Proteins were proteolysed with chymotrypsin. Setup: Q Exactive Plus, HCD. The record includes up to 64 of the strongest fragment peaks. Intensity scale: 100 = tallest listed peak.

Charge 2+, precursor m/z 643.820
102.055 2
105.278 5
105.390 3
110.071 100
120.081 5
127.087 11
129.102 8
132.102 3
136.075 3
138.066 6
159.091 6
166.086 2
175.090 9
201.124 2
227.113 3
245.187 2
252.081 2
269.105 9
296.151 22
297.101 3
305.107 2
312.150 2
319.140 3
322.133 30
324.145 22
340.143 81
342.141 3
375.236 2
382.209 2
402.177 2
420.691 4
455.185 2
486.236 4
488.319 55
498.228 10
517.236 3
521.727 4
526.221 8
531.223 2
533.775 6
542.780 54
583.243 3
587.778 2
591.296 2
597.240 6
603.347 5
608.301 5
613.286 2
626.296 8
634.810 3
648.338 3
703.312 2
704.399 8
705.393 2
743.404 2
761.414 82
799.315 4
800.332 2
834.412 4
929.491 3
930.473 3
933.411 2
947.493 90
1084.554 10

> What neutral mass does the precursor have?
1285.625 Da, from (m/z − 1.00728) × 2.

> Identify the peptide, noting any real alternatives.
AMHWGTDSRLL
Chance of being right: 99%
Lower-ranked matches: none in contention

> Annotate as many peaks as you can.
110.071 [imm H], 132.102 [y1], 159.091 [imm W], 175.090 [a2], 245.187 [y2], 269.105 [MH internal], 296.151 [HW-CO internal], 312.150 [a3], 322.133 [b3-H2O], 324.145 [HW internal], 340.143 [b3], 455.185 [MHW internal], 488.319 [y4], 498.228 [a4], 521.727 [b9 2+], 526.221 [b4], 533.775 [y9-H2O 2+], 542.780 [y9 2+], 583.243 [b5], 603.347 [y5], 608.301 [y10 2+], 634.810 [parent-H2O 2+], 704.399 [y6], 743.404 [y7-H2O], 761.414 [y7], 799.315 [b7], 929.491 [y8-H2O], 930.473 [y8-NH3], 947.493 [y8], 1084.554 [y9]

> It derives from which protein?
Guanine nucleotide-binding protein G(I)/G(S)/G(T) subunit beta-2 (GNB2, P62879), residues 60 to 70; number of other genes with the same peptide: 1.

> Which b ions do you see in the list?
b3, b4, b5, b7 and b9.

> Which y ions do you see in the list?
y1, y2, y4, y5, y6, y7, y8, y9 and y10.

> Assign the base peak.
Peak m/z 110.071 -> imm H: the immonium ion of histidine.